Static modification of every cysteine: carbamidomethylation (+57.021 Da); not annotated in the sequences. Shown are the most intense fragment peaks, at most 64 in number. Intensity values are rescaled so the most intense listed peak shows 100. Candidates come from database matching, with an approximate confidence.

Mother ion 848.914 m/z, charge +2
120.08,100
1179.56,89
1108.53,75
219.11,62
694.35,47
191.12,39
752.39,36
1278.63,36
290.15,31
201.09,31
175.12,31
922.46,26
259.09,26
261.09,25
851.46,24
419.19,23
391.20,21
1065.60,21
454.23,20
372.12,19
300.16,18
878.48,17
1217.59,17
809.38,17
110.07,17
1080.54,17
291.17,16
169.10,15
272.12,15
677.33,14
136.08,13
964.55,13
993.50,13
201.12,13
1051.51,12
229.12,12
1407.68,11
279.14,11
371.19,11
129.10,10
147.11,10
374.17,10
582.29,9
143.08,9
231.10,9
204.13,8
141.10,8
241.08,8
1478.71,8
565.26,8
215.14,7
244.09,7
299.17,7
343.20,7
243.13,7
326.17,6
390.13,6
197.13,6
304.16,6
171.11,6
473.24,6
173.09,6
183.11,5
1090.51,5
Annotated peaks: 120.08 is F immonium, 143.08 is AA internal, 171.11 is VA internal, 173.09 is AE-28 internal, 175.12 is y1, 183.11 is LS-18 internal, 191.12 is a2, 201.09 is AE internal, 201.12 is LS internal, 215.14 is EL-28 internal, 219.11 is b2, 229.12 is EV internal, 243.13 is EL internal, 272.12 is AAE internal, 290.15 is b3, 300.16 is AEV internal, 304.16 is y2, 371.19 is AAEV internal, 391.20 is y3, 419.19 is b4, 677.33 is y5-17, 694.35 is y5, 809.38 is y6, 922.46 is y7, 1051.51 is y8, 1090.51 is y9-18, 1108.53 is y9, 1179.56 is y10, 1278.63 is y11, 1407.68 is y12, 1478.71 is y13
Match: FAAEVAGELDW[+3.9949]LSER (confidence 90%)
Modified residues: oxidation to kynurenine on W11
Formula: C75H113N19O26
Calculated mass: 1695.8104 Da
Share of listed intensity explained: 64%
Bond coverage: 12 of 14
Organism: Spodoptera frugiperda
Measured neutral mass: 1695.813 Da
Residues the ladder does not order: F1-A2, W11-L12

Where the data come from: The study's record names Spodoptera frugiperda and Trichoplusia ni. Protease used: trypsin. Where isotope peaks gave a fragment's charge, it was converted to its singly charged m/z.